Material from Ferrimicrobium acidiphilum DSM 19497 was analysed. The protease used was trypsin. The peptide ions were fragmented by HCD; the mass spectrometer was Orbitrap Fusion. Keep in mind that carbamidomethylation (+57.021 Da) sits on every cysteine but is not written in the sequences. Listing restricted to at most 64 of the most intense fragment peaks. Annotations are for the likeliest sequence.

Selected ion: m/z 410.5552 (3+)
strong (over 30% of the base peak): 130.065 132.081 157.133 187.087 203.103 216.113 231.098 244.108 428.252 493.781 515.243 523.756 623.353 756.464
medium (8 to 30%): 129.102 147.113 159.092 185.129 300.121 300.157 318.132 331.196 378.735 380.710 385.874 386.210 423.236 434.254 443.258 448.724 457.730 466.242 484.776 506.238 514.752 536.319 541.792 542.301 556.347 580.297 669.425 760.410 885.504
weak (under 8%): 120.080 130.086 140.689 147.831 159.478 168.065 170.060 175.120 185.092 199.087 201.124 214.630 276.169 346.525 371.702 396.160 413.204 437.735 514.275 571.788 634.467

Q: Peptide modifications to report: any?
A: None to report.

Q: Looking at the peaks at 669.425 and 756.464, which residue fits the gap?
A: With a residue mass of 87.032, serine (S) matches the gap of 87.039.

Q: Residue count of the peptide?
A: 11 residues long.

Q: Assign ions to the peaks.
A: 147.11: y1 +K, 331.20: y3 +PS, 428.25: y4 +P, 214.63: y4++, 556.35: y5 +K, 669.43: y6 +L, 756.46: y7 +S, 378.74: y7++, 885.50: y8 +E, 443.26: y8++, 493.78: y9++ +T, 244.11: b2 +GW, 129.10: y1-H2O, 130.09: y1-NH3, 434.25: y8-H2O++, 484.78: y9-H2O++, 216.11: a2, 300.12: internal-TES-H2O, 318.13: internal-TES, 159.09: Imm-W

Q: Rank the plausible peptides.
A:
* GWTESLKPPSK	0.99